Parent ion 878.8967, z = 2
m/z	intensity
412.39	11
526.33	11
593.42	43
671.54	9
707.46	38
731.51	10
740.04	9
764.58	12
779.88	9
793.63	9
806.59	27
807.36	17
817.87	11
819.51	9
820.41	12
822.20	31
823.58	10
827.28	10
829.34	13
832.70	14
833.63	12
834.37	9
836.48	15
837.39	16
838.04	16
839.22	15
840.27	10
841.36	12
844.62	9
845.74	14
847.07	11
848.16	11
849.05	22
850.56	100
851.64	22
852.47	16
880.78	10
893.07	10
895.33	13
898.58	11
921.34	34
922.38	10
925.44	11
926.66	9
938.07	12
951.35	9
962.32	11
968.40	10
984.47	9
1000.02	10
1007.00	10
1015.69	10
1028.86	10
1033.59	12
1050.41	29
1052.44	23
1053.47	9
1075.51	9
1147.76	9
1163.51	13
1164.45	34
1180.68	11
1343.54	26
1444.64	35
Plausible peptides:
1) NPTTYQMDVNPEGKY - 90%
Calculated monoisotopic mass: 1755.7774 Da
Bonds covered: 4 of 14
Protein match: Epidermal growth factor receptor (EGFR, P00533)
Location: 271-285
Residues whose order the peaks leave open: N1-T4, Y5-D8, P11-Y15
What each peak is: [(951.35, "b8"), (1050.41, "b9"), (1164.45, "b10"), (1343.54, "y11")]

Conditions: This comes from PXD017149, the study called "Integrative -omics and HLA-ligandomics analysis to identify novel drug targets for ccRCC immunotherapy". Species: Homo sapiens. The sample: material: tumor tissue; clinical group: clear cell renal cell carcinoma; extract: HLA class II peptides (Tü39 and L243 immunoprecipitation). A protease was not used on the sample before the peptides were measured. Acquired on LTQ Orbitrap with CID.